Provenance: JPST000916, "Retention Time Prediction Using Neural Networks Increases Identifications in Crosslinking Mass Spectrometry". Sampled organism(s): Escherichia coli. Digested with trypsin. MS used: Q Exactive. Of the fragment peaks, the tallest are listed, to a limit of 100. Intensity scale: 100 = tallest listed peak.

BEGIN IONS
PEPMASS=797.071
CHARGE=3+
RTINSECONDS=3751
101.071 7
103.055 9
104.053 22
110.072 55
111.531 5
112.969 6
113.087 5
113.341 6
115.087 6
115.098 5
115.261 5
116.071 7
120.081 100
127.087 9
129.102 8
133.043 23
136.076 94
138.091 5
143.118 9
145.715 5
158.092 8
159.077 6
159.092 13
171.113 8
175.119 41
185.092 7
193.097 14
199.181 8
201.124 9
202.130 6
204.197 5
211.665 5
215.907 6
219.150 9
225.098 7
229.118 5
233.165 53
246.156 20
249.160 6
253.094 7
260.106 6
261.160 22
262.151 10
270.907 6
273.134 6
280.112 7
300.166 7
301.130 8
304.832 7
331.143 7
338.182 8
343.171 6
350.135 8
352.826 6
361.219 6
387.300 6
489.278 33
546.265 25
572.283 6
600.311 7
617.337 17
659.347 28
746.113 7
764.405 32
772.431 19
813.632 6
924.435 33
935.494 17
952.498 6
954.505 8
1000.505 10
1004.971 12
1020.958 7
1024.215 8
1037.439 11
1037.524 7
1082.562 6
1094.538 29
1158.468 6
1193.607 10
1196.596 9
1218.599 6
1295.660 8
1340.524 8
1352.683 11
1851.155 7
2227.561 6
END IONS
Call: LFEAVGLHDDVVGLC[Carbamidomethyl]FQGAVSR, 0.99
Intensity explained: 48%
Bond coverage: 11 of 21
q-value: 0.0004
Source protein: Glutamate synthase [NADPH] large chain (gltB, P09831)
Observed mass: 2388.191 Da
Stretches of unproven order: L1-F2, A4-V11, F16-Q17, G18-A19
Identified fragments:
y1+: 175.12
y2+: 262.15
y3+: 361.22
y5+: 489.28
y7+: 764.41
y8+: 924.44
y9+: 1037.52
y10+: 1094.54
y11+: 1193.61
y19++: 1000.51
b2+: 261.16
b11+: 1196.60
b12+: 1295.66
b13+: 1352.68
y1-NH3+: 158.09
y6-NH3+: 600.31
y6-H2O++: 300.17
a2+: 233.17
internal-AV-CO: 143.12
internal-AV: 171.11
internal-HD-CO: 225.10
internal-HD: 253.09
internal-GLC[Carbamidomethyl]: 331.14
Imm-Q: 101.07
Imm-H: 110.07
Imm-F: 120.08
Imm-C(cam): 133.04